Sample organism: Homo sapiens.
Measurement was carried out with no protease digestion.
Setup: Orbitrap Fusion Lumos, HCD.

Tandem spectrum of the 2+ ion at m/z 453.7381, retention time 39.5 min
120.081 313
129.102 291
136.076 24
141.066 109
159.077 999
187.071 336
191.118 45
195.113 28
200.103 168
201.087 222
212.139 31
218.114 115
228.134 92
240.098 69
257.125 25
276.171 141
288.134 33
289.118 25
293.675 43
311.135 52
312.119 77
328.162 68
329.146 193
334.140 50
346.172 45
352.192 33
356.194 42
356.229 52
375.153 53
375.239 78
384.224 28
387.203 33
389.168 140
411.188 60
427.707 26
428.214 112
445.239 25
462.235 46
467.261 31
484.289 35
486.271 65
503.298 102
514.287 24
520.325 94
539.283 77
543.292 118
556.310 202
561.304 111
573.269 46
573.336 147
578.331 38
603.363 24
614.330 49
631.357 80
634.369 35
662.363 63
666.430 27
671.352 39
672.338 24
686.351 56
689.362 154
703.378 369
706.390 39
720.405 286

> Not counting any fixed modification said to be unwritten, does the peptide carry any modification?
None to report.

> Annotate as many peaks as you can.
218.114 y2 | 346.172 y3 | 445.239 y4 | 573.336 y5 | 720.405 y6 | 187.071 b2 | 334.140 b3 | 462.235 b4 | 561.304 b5 | 689.362 b6 | 200.103 y2-H2O | 201.087 y2-NH3 | 328.162 y3-H2O | 329.146 y3-NH3 | 428.214 y4-NH3 | 556.310 y5-NH3 | 703.378 y6-NH3 | 352.192 y6-NH3^2+ | 543.292 b5-H2O | 671.352 b6-H2O | 672.338 b6-NH3 | 159.077 a2 | 228.134 VQ internal | 257.125 QQ internal | 276.171 FK internal | 356.194 VQQ internal | 356.229 KVQ internal | 375.239 FKV internal | 484.289 KVQQ internal | 503.298 FKVQ internal | 120.081 imm. F

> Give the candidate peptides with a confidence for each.
DAFKVQQA, probability 99%